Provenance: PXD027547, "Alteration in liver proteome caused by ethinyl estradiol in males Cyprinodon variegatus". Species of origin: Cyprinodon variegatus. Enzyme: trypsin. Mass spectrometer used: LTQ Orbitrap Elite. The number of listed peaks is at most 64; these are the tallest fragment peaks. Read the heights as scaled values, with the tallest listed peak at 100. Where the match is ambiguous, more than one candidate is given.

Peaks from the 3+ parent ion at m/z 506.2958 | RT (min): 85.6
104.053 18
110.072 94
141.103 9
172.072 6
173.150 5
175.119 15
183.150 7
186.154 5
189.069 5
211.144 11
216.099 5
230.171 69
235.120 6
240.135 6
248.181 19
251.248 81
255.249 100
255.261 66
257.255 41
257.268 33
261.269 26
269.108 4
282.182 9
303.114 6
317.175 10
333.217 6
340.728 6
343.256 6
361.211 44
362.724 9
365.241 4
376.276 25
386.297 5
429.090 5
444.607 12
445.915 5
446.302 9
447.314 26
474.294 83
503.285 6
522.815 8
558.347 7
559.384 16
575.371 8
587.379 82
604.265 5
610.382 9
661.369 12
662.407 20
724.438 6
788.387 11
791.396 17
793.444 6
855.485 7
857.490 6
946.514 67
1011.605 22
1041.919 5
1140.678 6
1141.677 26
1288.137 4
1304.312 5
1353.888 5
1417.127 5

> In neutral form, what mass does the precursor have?
1515.866 Da; that is (m/z − 1.00728) times 3.

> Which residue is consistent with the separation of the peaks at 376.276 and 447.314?
The peaks are 71.038 apart, matching alanine (A) with residue mass 71.037.

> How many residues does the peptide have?
A total of 9 residues.

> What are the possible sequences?
(tmt)-MLIHMSQAK(tmt) (0.99)

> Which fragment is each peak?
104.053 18 Imm-M
110.072 94 Imm-H
141.103 9 none
172.072 6 none
173.150 5 none
175.119 15 none
183.150 7 none
186.154 5 none
189.069 5 none
211.144 11 none
216.099 5 none
230.171 69 whole tag
235.120 6 none
240.135 6 none
248.181 19 none
251.248 81 none
255.249 100 none
255.261 66 none
257.255 41 none
257.268 33 none
261.269 26 none
269.108 4 none
282.182 9 none
303.114 6 none
317.175 10 none
333.217 6 a1
340.728 6 none
343.256 6 none
361.211 44 b1
362.724 9 b4²⁺
365.241 4 none
376.276 25 y1
386.297 5 none
429.090 5 none
444.607 12 none
445.915 5 none
446.302 9 a2
447.314 26 y2
474.294 83 b2
503.285 6 none
522.815 8 none
558.347 7 y3-NH3
559.384 16 a3
575.371 8 y3
587.379 82 b3
604.265 5 none
610.382 9 none
661.369 12 none
662.407 20 y4
724.438 6 b4
788.387 11 none
791.396 17 none
793.444 6 y5
855.485 7 b5
857.490 6 none
946.514 67 none
1011.605 22 none
1041.919 5 none
1140.678 6 none
1141.677 26 none
1288.137 4 none
1304.312 5 none
1353.888 5 none
1417.127 5 none

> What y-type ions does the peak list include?
y1, y2, y3, y4 and y5.

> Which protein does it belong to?
D-arabinitol 2-dehydrogenase [ribulose-forming] (A0A3Q2EF93), residues 101 to 109 (not unique: other genes encoding it, 1).

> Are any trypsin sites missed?
Zero.